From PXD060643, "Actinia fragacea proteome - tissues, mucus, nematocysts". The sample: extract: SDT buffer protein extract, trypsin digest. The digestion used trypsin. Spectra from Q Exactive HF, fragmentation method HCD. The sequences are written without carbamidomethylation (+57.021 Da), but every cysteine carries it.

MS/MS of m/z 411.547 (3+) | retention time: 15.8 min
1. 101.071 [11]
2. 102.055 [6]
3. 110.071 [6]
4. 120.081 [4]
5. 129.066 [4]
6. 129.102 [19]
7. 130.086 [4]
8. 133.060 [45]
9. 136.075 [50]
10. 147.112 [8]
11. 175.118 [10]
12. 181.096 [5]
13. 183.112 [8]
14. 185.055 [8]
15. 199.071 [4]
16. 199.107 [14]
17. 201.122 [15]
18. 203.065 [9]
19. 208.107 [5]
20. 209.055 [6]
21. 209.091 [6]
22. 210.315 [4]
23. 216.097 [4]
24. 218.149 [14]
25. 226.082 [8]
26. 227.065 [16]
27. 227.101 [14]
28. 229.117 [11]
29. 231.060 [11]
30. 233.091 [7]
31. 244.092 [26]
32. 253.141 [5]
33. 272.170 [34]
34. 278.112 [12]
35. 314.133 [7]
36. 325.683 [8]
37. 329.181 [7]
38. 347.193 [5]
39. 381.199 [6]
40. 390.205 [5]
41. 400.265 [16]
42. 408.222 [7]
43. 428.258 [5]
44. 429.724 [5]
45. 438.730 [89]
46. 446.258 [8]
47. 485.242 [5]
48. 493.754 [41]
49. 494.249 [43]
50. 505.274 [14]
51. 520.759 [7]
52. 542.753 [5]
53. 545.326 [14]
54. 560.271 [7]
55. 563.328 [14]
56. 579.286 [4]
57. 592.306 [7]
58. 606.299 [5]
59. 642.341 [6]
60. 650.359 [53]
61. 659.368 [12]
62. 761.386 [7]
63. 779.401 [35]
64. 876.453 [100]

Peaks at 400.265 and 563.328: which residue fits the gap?
Peak-to-peak difference 163.063; matches tyrosine (Y), residue mass 163.063.

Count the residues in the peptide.
It contains 10 residues.

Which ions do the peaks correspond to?
101.071 is immonium Q, 102.055 is immonium E, 136.075 is immonium Y, 175.118 is y1, 199.107 is PE-CO internal, 201.122 is a2, 209.091 is PE-H2O internal, 216.097 is DQ-CO internal, 227.101 is PE internal, 229.117 is b2, 244.092 is DQ internal, 272.170 is y2, 314.133 is PES internal, 325.683 is y5++, 329.181 is a3, 381.199 is y6-H2O++, 390.205 is y6++, 400.265 is y3, 429.724 is y7-H2O++, 438.730 is y7++, 493.754 is y8-H2O++, 494.249 is y8-NH3++, 520.759 is b9-H2O++, 560.271 is y9++, 563.328 is y4, 650.359 is y5, 761.386 is y6-H2O, 779.401 is y6, 876.453 is y7

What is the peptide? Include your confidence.
IDQPESYKPR (very strong, 99%)

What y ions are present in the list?
y1, y2, y3, y4, y5, y6, y7 and y9.

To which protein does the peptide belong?
Gelsolin-like protein 1 (LOC116300251, A0A6P8IEX9, Actinia tenebrosa), residues 159 to 168.